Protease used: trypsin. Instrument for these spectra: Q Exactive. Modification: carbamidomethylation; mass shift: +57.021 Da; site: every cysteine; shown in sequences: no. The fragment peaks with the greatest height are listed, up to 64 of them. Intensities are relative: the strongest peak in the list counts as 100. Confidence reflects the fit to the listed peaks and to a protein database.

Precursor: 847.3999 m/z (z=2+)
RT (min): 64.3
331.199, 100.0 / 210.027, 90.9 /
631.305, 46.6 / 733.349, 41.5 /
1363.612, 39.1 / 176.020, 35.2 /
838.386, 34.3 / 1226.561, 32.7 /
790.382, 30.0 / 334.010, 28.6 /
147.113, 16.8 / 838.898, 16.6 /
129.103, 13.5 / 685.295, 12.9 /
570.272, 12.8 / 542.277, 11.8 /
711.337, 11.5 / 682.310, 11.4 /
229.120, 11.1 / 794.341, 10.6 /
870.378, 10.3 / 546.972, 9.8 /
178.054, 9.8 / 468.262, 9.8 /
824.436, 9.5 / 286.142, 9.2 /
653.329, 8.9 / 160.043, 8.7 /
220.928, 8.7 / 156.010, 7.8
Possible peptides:
  VEGFHDNALNEHPSK (secure)
Formula: C73H108N22O25
Theoretical neutral mass: 1692.7856 Da
Error: -0.2 ppm
Bond coverage: 9 of 14
Order not shown by the fragments: V1-E2, N7-A8, L9-E11, P13-S14
Peak annotations: [(129.103, "y1-H2O"), (147.113, "y1"), (229.120, "b2"), (286.142, "b3"), (331.199, "y3"), (468.262, "y4"), (542.277, "a5"), (570.272, "b5"), (631.305, "y11++"), (682.310, "b12++"), (685.295, "b6"), (733.349, "y13++"), (824.436, "y7"), (838.898, "prec-NH3++"), (870.378, "b8"), (1226.561, "b11"), (1363.612, "b12")]